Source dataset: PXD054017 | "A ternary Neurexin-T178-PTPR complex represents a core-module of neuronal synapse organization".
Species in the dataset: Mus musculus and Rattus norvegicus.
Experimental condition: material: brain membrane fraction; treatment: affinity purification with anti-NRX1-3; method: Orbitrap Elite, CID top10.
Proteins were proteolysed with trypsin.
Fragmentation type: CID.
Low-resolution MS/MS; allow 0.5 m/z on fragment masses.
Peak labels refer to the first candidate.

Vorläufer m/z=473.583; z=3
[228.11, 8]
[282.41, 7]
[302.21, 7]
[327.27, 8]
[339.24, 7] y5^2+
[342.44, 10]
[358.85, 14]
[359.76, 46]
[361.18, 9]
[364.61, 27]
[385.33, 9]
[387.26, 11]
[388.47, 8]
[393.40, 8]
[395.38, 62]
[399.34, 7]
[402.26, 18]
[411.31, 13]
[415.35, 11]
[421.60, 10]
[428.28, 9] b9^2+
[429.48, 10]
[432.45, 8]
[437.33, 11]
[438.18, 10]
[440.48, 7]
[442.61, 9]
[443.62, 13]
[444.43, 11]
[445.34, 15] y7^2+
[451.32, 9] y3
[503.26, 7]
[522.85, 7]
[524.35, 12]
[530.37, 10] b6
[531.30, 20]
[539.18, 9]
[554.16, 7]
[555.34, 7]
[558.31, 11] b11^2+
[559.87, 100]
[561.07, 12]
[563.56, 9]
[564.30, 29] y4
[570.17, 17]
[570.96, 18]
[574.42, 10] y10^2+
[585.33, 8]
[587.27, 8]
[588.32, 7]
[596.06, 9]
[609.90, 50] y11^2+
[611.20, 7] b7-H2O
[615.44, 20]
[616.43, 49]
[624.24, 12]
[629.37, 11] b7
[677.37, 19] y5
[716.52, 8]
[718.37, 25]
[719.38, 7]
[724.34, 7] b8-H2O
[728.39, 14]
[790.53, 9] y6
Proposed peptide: EAASNGVLLLM(ox)ER
Conf.: confident, 99%
PTMs: oxidation on M11; Formula: C59H103N17O21S; Matched intensity: 21%; Bond coverage: 8 of 12; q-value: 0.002; Observed mass: 1417.727 Da; Order taken from the database: E1-A2, S4-G6, E12-R13